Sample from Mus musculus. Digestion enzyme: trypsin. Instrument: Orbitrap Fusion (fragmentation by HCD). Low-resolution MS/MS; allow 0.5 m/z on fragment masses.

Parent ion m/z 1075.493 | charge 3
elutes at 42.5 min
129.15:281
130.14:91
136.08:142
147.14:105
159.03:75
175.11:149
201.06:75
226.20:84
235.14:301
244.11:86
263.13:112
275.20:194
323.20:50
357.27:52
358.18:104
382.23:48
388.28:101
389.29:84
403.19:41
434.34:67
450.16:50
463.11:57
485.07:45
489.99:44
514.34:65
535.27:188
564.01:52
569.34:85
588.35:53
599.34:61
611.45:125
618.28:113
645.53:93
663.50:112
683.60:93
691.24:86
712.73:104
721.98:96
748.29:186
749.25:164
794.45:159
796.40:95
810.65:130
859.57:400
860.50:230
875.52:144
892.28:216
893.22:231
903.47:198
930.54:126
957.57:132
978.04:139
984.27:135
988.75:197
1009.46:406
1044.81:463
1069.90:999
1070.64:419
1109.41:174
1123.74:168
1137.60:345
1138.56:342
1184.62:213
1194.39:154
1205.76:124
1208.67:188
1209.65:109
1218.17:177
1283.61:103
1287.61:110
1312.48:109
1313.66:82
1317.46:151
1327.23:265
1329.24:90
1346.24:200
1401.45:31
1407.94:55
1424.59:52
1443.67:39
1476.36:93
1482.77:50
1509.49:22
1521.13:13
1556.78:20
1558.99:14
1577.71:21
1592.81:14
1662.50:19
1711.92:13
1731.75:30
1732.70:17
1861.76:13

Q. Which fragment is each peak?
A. y1 +K 147.14 | y2 +K 275.20 | y3 +I 388.28 | y5 +QF 663.50 | y12 1556.78 | y15^2 +ESS 930.54 | y17^2 +PM 1044.81 | b2 +YV 263.13 | b8 903.47 | b10 +YA 1137.60 | b10^2 569.34 | b11^2 +P 618.28 | b12^2 +M 683.60 | b13^2 +E 748.29 | b16^2 +SSD 892.28 | b25^3 984.27 | y11-17 1424.59 | a2 235.14 | b5 or y4 535.27 | imm. Y 136.08

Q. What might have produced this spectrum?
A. YVSGKRPDYAPMESSDEEDEEFQFIKK (very strong, 99%)

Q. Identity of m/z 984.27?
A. m/z 984.27 corresponds to b25^3, i.e. the first 25 residues (YVSGKRPDYAPMESSDEEDEEFQFI), charge 3+.